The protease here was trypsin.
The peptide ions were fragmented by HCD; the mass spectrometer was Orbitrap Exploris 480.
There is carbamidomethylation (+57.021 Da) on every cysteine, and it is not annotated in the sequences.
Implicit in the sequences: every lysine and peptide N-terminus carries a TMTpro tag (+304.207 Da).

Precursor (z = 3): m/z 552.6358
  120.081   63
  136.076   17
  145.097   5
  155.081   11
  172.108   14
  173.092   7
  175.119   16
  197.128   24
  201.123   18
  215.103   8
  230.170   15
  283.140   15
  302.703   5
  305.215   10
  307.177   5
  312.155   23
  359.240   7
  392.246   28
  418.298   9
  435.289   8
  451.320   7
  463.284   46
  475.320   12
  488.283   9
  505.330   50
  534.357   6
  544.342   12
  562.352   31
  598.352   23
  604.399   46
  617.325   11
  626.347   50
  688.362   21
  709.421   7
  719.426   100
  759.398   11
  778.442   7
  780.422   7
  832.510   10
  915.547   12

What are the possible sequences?
LGSFSTAAEELAR
Probability: 99%

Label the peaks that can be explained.
m/z 175.119: y1
m/z 359.240: y3
m/z 488.283: y4
m/z 617.325: y5
m/z 688.362: y6
m/z 759.398: y7
m/z 418.298: b1
m/z 475.320: b2
m/z 562.352: b3
m/z 709.421: b4
m/z 544.342: b3-H2O
m/z 778.442: b5-H2O
m/z 534.357: a3
m/z 120.081: imm. F
m/z 305.215: tag ion

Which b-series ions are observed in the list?
b1, b2, b3 and b4.

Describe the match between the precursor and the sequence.
The theoretical value, m/z 552.6356, yields a relative error of +0.3 ppm.

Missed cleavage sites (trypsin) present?
Zero missed sites.